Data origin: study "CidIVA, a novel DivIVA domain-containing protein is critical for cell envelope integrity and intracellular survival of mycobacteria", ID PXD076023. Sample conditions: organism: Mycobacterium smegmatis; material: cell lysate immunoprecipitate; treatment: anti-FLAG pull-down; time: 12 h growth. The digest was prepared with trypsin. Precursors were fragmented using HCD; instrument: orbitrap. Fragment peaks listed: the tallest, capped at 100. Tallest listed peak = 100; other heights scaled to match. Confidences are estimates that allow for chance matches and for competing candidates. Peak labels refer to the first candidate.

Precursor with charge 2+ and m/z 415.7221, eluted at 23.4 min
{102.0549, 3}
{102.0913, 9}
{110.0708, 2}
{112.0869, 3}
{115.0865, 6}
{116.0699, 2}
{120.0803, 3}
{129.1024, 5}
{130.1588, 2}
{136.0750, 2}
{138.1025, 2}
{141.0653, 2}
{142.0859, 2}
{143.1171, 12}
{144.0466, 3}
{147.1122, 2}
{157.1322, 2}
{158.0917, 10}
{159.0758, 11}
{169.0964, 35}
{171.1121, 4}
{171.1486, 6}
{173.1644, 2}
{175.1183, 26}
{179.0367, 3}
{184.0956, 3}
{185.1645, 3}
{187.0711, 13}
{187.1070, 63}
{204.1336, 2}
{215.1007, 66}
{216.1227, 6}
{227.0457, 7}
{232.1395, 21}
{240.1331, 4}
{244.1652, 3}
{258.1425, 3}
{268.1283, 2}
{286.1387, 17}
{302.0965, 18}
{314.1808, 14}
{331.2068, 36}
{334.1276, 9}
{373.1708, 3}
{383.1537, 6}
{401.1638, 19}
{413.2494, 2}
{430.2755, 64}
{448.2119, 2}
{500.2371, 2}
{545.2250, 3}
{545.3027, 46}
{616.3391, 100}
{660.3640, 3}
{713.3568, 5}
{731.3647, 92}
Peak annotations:
ion	m/z
y1 +R	175.12
y2 +G	232.14
y3 +V	331.21
y4 +V	430.28
y5 +D	545.30
y6 +A	616.34
y7 +D	731.36
b2 +VD	215.10
b3 +A	286.14
b4 +D	401.16
b5 +V	500.24
y1-NH3	158.09
y3-NH3	314.18
y4-NH3	413.25
y7-H2O	713.36
b3-H2O	268.13
b4-H2O	383.15
a2	187.11
a3	258.14
a4	373.17
internal DA-CO	159.08
internal DA	187.07
internal DAD	302.10
imm R-NH3	112.09
Hits: {"VDADVVGR": 0.99}
Modified residues: none
Residues whose order the peaks leave open: none